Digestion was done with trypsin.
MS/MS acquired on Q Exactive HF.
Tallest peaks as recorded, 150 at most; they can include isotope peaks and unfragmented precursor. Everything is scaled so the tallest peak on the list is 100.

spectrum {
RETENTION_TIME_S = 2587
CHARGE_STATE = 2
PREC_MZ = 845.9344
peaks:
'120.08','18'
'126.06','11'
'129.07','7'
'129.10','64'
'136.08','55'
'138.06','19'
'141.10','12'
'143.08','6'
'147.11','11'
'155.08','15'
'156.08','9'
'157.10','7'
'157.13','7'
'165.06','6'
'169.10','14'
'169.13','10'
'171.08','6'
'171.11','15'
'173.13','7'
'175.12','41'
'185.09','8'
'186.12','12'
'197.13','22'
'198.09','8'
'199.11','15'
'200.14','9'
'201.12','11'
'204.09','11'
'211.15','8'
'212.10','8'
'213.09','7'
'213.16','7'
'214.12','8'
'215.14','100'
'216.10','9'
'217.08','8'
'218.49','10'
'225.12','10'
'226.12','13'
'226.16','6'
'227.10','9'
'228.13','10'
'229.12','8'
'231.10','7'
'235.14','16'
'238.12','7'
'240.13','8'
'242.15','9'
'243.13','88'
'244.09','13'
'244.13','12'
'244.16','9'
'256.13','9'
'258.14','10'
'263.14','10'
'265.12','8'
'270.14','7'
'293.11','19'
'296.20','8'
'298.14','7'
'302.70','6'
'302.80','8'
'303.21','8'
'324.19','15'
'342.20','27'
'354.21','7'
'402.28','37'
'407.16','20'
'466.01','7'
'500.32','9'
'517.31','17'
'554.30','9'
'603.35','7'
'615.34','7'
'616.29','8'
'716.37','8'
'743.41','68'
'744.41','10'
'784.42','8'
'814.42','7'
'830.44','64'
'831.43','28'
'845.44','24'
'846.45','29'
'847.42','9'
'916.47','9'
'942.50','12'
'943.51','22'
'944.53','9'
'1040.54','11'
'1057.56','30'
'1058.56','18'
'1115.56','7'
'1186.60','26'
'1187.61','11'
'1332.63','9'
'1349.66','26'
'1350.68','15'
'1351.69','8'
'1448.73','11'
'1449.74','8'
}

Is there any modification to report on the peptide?
No.

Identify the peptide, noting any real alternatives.
EIVYENLSPEDVKR
Reliability: very strong, 99%
Runners-up: none close

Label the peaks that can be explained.
175.12: y1; 303.21: y2; 402.28: y3; 517.31: y4; 743.41: y6; 830.44: y7; 943.51: y8; 1057.56: y9; 1186.60: y10; 1349.66: y11; 1448.73: y12; 243.13: b2; 342.20: b3; 1040.54: y9-NH3; 1332.63: y11-NH3; 225.12: b2-H2O; 324.19: b3-H2O; 616.29: b5-H2O; 215.14: a2; 157.10: int. SP-CO; 173.13: int. LS-CO; 185.09: int. SP; 199.11: int. PE-CO; 200.14: int. NL-CO; 201.12: int. LS; 213.16: int. IV; 216.10: int. EN-CO; 227.10: int. PE; 228.13: int. NL; 235.14: int. VY-CO; 244.09: int. EN; 263.14: int. VY; 265.12: int. YE-CO; 293.11: int. YE; 407.16: int. YEN; 136.08: immonium Y; 744.41: y6 iso1; 1058.56: y9 iso1; 1187.61: y10 iso1; 1449.74: y12 iso1